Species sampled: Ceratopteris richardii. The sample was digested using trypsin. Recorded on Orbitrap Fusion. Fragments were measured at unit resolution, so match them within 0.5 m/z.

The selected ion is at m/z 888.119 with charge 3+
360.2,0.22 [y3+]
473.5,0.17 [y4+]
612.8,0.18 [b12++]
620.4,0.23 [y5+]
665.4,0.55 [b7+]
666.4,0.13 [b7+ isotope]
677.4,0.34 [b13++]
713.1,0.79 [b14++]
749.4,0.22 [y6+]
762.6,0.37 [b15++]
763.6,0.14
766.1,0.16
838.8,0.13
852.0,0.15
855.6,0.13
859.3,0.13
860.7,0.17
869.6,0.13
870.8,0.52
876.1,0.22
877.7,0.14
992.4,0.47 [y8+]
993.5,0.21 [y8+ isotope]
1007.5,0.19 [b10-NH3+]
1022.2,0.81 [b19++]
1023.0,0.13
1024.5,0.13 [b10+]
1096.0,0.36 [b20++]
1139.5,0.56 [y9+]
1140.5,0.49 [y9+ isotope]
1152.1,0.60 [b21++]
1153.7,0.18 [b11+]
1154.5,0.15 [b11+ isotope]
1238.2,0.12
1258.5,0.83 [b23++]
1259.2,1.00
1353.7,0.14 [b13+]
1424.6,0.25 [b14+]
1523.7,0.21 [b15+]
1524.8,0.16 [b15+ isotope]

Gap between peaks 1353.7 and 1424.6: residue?
They sit 70.9 apart, and that matches alanine (A) (residue mass 71.0).

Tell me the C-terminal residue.
That is lysine (K).

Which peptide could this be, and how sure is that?
PLVGNLAPDFEAEAVFDQEFINVK
Certainty: 0.99

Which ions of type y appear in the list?
y3, y4, y5, y6, y8 and y9.